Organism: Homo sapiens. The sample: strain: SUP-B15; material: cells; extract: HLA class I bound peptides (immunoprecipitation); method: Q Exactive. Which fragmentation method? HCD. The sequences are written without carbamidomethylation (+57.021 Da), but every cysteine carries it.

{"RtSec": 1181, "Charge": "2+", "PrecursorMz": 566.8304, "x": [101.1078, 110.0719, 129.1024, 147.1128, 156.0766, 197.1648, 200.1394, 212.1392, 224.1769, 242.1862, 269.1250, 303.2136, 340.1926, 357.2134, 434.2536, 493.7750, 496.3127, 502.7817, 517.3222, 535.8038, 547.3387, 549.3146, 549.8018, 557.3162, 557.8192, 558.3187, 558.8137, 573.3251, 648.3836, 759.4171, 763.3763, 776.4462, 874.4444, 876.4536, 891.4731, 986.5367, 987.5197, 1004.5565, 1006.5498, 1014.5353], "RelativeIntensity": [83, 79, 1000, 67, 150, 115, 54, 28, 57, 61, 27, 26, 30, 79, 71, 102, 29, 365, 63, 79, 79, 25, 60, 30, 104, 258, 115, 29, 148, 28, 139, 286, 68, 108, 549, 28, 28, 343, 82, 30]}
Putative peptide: KLDQTIMRK (0.99)
Mods: none | Precursor error: +2.5 ppm | Explained intensity: 75% | Bonds covered: 8 of 8 | Observed mass: 1131.646 Da
Matched peaks: 147.1128 -> y1; 303.2136 -> y2; 434.2536 -> y3; 547.3387 -> y4; 648.3836 -> y5; 776.4462 -> y6; 891.4731 -> y7; 1004.5565 -> y8; 502.7817 -> y8^2+; 242.1862 -> b2; 357.2134 -> b3; 986.5367 -> b8; 493.7750 -> b8^2+; 129.1024 -> y1-H2O; 759.4171 -> y6-NH3; 874.4444 -> y7-NH3; 224.1769 -> b2-H2O; 101.1078 -> a1; 557.8192 -> prec-H2O^2+; 558.3187 -> prec-NH3^2+